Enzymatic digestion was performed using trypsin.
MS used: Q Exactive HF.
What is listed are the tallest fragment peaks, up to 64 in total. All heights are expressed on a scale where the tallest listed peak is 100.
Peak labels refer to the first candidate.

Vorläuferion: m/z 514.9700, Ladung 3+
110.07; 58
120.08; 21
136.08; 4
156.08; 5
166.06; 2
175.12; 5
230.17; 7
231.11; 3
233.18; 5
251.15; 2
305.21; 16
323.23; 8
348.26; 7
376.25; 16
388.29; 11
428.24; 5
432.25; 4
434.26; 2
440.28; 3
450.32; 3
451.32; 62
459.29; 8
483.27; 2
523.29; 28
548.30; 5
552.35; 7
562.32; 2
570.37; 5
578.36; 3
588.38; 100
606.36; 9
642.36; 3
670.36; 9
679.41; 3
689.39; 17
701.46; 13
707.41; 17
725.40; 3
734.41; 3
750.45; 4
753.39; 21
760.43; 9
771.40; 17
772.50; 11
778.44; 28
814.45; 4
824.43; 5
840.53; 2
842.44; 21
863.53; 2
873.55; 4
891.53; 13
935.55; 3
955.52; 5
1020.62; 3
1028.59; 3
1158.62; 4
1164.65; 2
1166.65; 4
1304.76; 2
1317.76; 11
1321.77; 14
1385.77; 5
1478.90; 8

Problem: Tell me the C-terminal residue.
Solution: Lysine (K).

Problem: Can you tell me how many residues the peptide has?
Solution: The peptide has 8 residues.

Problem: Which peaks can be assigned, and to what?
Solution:
y1 +K(tmtpro) 451.32
y2 +H 588.38
y3 +I 701.46
y4 +A 772.50
y5 +T 873.55
y6 +F 1020.62
b1 +(tmtpro)-A 376.25
b2 +M(ox) 523.29
b3 +F 670.36
b4 +T 771.40
b5 +A 842.44
b6 +I 955.52
y2-H2O 570.37
b2-CH4SO 459.29
b3-CH4SO 606.36
b4-CH4SO 707.41
b4-H2O 753.39
b5-CH4SO 778.44
b5-H2O 824.43
b6-CH4SO 891.53
b7-CH4SO 1028.59
a1 348.26
a3 642.36
a5 814.45
IH internal 251.15
Imm-H 110.07
Imm-F 120.08
intact tag 305.21

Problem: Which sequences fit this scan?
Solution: {"(tmtpro)-AM(ox)FTAIHK(tmtpro)": "firm, 99%"}

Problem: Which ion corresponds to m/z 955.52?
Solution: The ion b6 gives the peak at m/z 955.52; it corresponds to the first 6 residues (AMFTAI), charge 1+.

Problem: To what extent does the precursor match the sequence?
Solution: With a calculated m/z of 514.9701, the error comes to -0.2 ppm.

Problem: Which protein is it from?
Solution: GMP reductase 1 (Gmpr, Q9Z244), residues 71 to 78.

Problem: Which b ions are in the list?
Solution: b1, b2, b3, b4, b5 and b6.